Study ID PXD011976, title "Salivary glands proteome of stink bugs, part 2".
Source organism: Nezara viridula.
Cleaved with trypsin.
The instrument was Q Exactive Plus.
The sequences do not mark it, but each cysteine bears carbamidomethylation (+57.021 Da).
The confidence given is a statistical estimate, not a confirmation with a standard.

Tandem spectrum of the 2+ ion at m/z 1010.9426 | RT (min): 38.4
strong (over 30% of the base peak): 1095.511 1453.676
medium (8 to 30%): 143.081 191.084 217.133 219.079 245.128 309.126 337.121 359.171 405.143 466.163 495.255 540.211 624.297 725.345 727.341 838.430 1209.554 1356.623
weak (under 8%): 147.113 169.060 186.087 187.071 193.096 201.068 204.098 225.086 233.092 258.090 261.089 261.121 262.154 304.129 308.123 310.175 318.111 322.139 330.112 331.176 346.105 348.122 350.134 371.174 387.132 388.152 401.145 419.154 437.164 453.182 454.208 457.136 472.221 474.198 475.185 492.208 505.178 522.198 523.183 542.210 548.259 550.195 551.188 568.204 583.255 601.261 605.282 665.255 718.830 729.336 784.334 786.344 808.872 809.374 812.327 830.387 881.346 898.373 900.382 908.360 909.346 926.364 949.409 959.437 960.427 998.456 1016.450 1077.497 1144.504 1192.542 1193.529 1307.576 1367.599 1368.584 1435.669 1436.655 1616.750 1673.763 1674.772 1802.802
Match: SMEGYPFNPCLTEGQYK - 0.99
Modified residues: only the fixed ones
Molecular formula: C89H129N21O29S2
Theoretical neutral mass: 2019.8706 Da
Precursor error: -0.0 ppm
Explained intensity: 78%
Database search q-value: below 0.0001
Protein match: arginine kinase (NEZAVI_LOCUS9930, A0A9P0HFA5)
Interpreted peaks:
* 1453.676 = y(12)
* 1095.511 = y(9)
* 359.171 = internal PFN
* 727.341 = y(12)^2
* 540.211 = a(5)
* 1209.554 = y(10)
* 219.079 = b(2)
* 725.345 = y(6)
* 191.084 = a(2)
* 405.143 = b(4)
* 245.128 = internal PF
* 495.255 = y(4)
* 217.133 = internal PF-CO
* 624.297 = y(5)
* 1356.623 = y(11)
* 838.430 = y(7)
* 568.204 = b(5)
* 387.132 = b(4)-H2O
* 348.122 = b(3)
* 550.195 = b(5)-H2O
* 310.175 = y(2)
* 809.374 = y(13)^2 M+1
* 1674.772 = y(14) M+1
* 1436.655 = y(12)-NH3
* 808.872 = y(13)^2
* 998.456 = y(8)
* 548.259 = y(9)^2
* 187.071 = internal EG
* 1673.763 = y(14)
* 186.087 = internal GQ
* 350.134 = internal EGY
* 605.282 = y(10)^2
* 318.111 = internal MEG
* 909.346 = b(8)-NH3
* 261.089 = internal ME
* 1435.669 = y(12)-H2O
* 1077.497 = y(9)-H2O
* 898.373 = a(8)
* 330.112 = b(3)-H2O
* 147.113 = y(1)
* 812.327 = b(7)
* 371.174 = internal PCL
* 729.336 = internal PFNPCL
* 601.261 = internal PCLTE
* 258.090 = internal PC
* 926.364 = b(8)
* 1616.750 = y(13)
* 784.334 = a(7)
* 718.830 = y(12)-NH3^2
* 261.121 = internal YP
* 472.221 = internal PCLT
* 665.255 = b(6)
* 201.068 = b(2)-H2O
* 169.060 = internal EG-H2O
* 1802.802 = y(15)
* 908.360 = b(8)-H2O